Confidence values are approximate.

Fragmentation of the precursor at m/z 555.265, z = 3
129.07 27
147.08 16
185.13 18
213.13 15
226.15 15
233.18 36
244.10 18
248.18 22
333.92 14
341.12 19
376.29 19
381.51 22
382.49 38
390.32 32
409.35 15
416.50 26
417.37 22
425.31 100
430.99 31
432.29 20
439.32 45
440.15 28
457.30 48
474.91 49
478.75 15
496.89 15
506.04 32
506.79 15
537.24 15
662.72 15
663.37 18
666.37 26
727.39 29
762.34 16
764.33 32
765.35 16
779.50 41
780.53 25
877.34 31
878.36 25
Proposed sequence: DDTK[Acetyl]DIGLPEIT[Phospho]PK
Estimated confidence: 0.80
Close rivals: [Acetyl]-DDTKDIGLPEIT[Phospho]PK - 0.20
Positional isomers that this scan does not fully resolve.
Protein: Nuclear receptor coactivator 2 (Ncoa2, Q61026)
Residues: 752-765
Protein's organism: Mus musculus
Observed mass: 1662.773 Da
Fragment annotation (first sequence): y1-H2O = 129.07, y1 = 147.08, b2-H2O or y3 2+ = 213.13, y2-H2O = 226.15, y2 = 244.10, y7-H3PO4 2+ = 390.32, y3 = 425.31, y7 2+ = 439.32, y12 3+ = 478.75, y6-H3PO4 = 666.37, y6 = 764.33, y6 isotope = 765.35, y7 = 877.34

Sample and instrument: Source organism: Mus musculus. Mass spectrometer: Orbitrap Fusion Lumos. MS2 resolution: low (0.5 m/z tolerance).